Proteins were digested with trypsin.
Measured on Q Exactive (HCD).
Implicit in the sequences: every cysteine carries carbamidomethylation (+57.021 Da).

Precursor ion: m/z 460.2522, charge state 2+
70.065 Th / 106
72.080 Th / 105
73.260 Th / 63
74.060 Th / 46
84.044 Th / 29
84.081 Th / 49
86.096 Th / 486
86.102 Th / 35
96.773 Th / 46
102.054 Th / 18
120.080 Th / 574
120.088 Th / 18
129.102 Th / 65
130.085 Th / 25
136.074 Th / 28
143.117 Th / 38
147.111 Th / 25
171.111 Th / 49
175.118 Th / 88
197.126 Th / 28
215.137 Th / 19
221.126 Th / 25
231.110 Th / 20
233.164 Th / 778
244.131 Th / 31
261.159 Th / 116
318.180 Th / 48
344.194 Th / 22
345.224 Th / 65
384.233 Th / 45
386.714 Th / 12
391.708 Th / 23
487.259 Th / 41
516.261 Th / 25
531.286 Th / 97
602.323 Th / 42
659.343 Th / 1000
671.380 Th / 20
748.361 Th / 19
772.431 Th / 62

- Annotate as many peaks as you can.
  175.118 = y1, 345.224 = y3, 531.286 = y5, 602.323 = y6, 659.343 = y7, 772.431 = y8, 386.714 = y8^2, 261.159 = b2, 318.180 = b3, 233.164 = a2, 143.117 = internal IG-CO, 171.111 = internal IG, 84.044 = immonium E-H2O, 86.096 = immonium L/I, 102.054 = immonium E, 120.080 = immonium F

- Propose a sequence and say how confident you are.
  FIGAGEGIR
Match confidence: 0.99
Lower-ranked matches: -

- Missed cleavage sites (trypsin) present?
  It has none.

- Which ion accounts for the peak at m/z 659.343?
  The annotation at m/z 659.343 is y7, which stands for the last 7 residues (GAGEGIR), charge 1+.

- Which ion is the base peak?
  m/z 659.343 represents y7, namely the last 7 residues (GAGEGIR), charge 1+.